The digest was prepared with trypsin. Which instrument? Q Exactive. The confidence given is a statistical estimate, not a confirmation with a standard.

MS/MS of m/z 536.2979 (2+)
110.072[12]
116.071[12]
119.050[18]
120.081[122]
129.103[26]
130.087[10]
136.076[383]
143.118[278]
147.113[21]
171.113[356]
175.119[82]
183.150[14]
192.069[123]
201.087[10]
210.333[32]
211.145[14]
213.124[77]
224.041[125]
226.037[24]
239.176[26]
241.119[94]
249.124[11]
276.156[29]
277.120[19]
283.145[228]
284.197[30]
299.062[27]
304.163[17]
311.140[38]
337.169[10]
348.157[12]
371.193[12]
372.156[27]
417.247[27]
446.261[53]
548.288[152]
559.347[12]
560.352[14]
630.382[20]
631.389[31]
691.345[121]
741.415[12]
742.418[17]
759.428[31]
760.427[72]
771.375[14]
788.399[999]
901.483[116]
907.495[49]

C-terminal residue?
R (arginine).

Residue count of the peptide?
Its length is 9 residues.

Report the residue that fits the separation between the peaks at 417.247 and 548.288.
Gap of 131.041 observed, consistent with residue mass 131.040 for methionine (M).

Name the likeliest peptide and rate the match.
* AVLPE[Methyl]MIER (prob. 90%)

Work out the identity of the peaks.
ion	m/z
y1	175.119
y2	304.163
y3	417.247
y4	548.288
y5	691.345
y6	788.399
y7	901.483
b2	171.113
b3	284.197
y5-H2O++	337.169
y6-NH3	771.375
a2	143.118
internal LP-CO	183.150
internal LP	211.145
internal PE[Methyl]-CO	213.124
internal PE[Methyl]	241.119